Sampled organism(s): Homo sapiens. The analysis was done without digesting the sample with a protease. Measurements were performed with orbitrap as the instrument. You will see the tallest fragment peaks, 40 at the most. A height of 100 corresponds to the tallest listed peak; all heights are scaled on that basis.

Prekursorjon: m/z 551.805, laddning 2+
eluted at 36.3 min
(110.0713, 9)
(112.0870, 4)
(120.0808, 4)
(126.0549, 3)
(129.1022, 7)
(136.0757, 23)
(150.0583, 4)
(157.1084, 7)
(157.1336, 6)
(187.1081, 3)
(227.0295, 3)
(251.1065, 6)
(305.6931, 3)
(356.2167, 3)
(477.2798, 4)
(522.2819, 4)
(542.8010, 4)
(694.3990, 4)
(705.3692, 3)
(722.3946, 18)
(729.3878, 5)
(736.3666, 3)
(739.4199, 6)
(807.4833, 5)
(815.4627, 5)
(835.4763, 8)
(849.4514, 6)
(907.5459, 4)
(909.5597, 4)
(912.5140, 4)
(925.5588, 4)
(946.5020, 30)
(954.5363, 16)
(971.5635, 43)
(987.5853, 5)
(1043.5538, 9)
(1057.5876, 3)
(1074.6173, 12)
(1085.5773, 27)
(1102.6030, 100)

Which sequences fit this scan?
RPLSREITM
Confidence: firm, 99%
Next best: -

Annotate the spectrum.
immonium R-NH3: 112.0870
y1+: 150.0583
y2+: 251.1065
b5++: 305.6931
b8++: 477.2798
p-H2O++: 542.8010
b6-NH3+: 722.3946
y6+: 736.3666
b6+: 739.4199
b7-NH3+: 835.4763
y7+: 849.4514
y8+: 946.5020
p+: 1102.6030

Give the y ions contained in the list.
y1, y2, y6, y7 and y8.

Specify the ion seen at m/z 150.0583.
It is y1+ at m/z 150.0583: the last residue (M), charge 1+.

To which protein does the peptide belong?
N-alpha-acetyltransferase 35, NatC auxiliary subunit (NAA35, Q5VZE5), residues 570 to 578.

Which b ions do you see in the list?
b5, b6 and b8.